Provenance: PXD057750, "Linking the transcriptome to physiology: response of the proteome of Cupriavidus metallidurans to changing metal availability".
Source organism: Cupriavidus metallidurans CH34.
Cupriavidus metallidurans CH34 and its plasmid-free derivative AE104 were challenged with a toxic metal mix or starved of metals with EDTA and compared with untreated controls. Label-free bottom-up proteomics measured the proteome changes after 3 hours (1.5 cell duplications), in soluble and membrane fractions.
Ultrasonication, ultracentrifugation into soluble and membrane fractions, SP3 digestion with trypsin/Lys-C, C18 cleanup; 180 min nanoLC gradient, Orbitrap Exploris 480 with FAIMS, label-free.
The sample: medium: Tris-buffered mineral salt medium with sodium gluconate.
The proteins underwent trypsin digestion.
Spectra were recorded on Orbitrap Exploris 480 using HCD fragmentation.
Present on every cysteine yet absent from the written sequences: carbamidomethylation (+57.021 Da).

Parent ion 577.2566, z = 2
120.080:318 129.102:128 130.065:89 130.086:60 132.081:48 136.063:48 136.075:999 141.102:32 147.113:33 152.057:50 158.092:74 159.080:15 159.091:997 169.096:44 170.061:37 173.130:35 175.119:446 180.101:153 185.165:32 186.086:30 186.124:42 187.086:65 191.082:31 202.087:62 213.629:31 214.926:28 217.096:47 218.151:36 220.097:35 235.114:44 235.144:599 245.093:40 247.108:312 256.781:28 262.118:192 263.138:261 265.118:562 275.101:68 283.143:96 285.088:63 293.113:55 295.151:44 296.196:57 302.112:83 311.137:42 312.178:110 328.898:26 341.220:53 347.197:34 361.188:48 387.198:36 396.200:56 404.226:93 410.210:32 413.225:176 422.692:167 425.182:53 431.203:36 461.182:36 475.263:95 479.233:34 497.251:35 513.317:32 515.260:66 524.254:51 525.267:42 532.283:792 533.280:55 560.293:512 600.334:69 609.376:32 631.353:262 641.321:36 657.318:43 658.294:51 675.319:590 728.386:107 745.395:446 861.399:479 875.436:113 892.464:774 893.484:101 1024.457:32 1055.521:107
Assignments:
175.119 y1
312.178 y2
413.225 y3
560.293 y4
675.319 y5
861.399 y6
431.203 y6(2+)
1024.457 y7
293.113 b2
158.092 y1-NH3
295.151 y2-NH3
396.200 y3-NH3
658.294 y5-NH3
422.692 y6-NH3(2+)
275.101 b2-H2O
461.182 b3-H2O
265.118 a2
302.112 int(WD)
120.080 imm F
136.075 imm Y
159.091 imm W
First choice: EYWDFTHR
Posterior probability: 99%
Modifications: none | Chemical formula: C54H68N14O15 | Precursor mass error: -0.2 ppm | Intensity explained: 47% | Bonds covered: 7 of 7 | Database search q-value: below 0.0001 | Protein match: Adenosylhomocysteinase (ahcY, Q1LS20) | Organism: Cupriavidus metallidurans | Measured neutral mass: 1152.499 Da
Looks chimeric with: VYFNVGAGTAR (2+, m/z 577.80): b2 263.138, y4 404.226, y5 475.263, y6 532.283, y7 631.353, y8 745.395, y9 892.464, y10 1055.521